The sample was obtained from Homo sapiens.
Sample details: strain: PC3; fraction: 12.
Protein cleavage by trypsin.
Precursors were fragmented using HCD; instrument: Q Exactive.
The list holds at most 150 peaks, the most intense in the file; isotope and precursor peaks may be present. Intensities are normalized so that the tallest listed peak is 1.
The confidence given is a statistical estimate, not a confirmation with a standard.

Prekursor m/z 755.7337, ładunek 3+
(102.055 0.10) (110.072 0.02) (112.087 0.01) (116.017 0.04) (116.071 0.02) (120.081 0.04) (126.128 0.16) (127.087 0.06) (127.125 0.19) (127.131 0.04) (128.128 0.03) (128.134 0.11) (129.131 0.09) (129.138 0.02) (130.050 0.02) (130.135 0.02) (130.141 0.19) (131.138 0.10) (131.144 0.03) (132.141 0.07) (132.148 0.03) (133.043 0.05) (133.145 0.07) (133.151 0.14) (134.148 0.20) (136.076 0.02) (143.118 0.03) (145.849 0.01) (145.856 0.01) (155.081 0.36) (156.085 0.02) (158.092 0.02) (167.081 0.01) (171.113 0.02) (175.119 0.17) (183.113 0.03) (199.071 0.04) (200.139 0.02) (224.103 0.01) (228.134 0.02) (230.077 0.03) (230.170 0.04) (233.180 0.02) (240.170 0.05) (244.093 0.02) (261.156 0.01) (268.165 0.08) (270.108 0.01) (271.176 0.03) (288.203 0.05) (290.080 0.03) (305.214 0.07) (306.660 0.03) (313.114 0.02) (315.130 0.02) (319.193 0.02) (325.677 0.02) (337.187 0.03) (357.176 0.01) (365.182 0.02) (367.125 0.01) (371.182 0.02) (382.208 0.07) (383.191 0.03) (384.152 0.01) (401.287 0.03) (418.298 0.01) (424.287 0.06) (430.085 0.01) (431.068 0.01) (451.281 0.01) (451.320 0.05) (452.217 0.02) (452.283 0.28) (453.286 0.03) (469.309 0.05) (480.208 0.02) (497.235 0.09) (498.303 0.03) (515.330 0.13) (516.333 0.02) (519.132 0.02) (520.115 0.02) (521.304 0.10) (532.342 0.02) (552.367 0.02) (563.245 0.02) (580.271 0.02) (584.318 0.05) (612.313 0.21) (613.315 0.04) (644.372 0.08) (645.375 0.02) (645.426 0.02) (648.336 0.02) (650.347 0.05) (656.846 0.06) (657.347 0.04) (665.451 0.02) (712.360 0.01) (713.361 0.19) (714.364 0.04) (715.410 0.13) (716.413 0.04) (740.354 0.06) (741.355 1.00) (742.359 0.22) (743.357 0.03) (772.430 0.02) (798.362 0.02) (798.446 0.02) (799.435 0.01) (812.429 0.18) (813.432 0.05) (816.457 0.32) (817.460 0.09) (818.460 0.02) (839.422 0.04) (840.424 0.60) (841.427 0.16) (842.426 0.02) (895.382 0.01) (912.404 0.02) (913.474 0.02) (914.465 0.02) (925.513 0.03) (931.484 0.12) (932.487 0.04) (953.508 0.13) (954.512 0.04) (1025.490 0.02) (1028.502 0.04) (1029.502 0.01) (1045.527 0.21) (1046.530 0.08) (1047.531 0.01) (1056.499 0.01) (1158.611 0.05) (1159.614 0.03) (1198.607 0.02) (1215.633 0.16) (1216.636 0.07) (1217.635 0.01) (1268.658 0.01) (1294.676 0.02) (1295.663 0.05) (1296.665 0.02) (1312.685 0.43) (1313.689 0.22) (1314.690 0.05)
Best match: [TMTpro]-FC[Carbamidomethyl]EVIPGLNDTAENLLR (confident)
PTMs: a TMTpro tag on the N-terminus and carbamidomethylation on C2
Molecular formula: C93[13C]7H162N24[15N]2O31S
Theoretical neutral mass: 2264.1796 Da
Matched intensity: 88%
Bond coverage: 16 of 16
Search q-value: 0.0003
Protein's organism: Homo sapiens
Peaks accounted for:
  741.355 b3
  840.424 b4
  1312.685 y12
  155.081 int PG
  816.457 y7
  452.283 b1
  742.359 b3 iso1
  1313.689 y12 iso1
  1045.527 y9
  612.313 b2
  134.148 reporter ion
  130.141 reporter ion
  713.361 a3
  127.125 reporter ion
  812.429 a4
  175.119 y1
  126.128 reporter ion
  841.427 b4 iso1
  1215.633 y11
  133.151 reporter ion
  515.330 y4
  715.410 y6
  953.508 b5
  931.484 y8
  128.134 reporter ion
  131.138 reporter ion
  102.055 imm E
  497.235 int PGLND
  817.460 y7 iso1
  129.131 reporter ion
  644.372 y5
  1046.530 y9 iso1
  268.165 int IPG
  382.208 int PGLN
  1216.636 y11 iso1
  132.141 reporter ion
  305.214 cleaved tag
  133.145 reporter ion
  656.846 y12(2+)
  127.087 int PG-CO
  424.287 a1
  1158.611 y10
  1295.663 y12-NH3
  133.043 imm C(cam)
  584.318 a2
  813.432 a4 iso1
  288.203 y2
  1314.690 y12 iso2
  120.081 imm F
  1028.502 y9-NH3
  714.364 a3 iso1
  613.315 b2 iso1
  127.131 reporter ion
  932.487 y8 iso1
  716.413 y6 iso1
  657.347 y12(2+) iso1
  954.512 b5 iso1
  128.128 reporter ion
  453.286 b1 iso1
  498.303 y4-NH3
  401.287 y3
  132.148 reporter ion
  290.080 int C[Carbamidomethyl]E
  925.513 a5
  131.144 reporter ion
  230.077 int ND
  143.118 int GL-CO
  271.176 y2-NH3
  743.357 b3 iso2
  1159.614 y10 iso1
  842.426 b4 iso2
  1294.676 y12-H2O
  130.135 reporter ion
  516.333 y4 iso1
  228.134 int LN
  1296.665 y12-NH3 iso1
  158.092 y1-NH3
  129.138 reporter ion
  913.474 y8-H2O
  156.085 int PG iso1
  798.446 y7-H2O
  171.113 int GL
  648.336 y12-NH3(2+)
  1198.607 y11-NH3
  914.465 y8-NH3
  244.093 int EN
  315.130 int AEN
  818.460 y7 iso2
  200.139 int LN-CO
  645.375 y5 iso1
  357.176 int ENL
  1029.502 y9-NH3 iso1
  112.087 imm R-NH3
  1217.635 y11 iso2
  1047.531 y9 iso2
  799.435 y7-NH3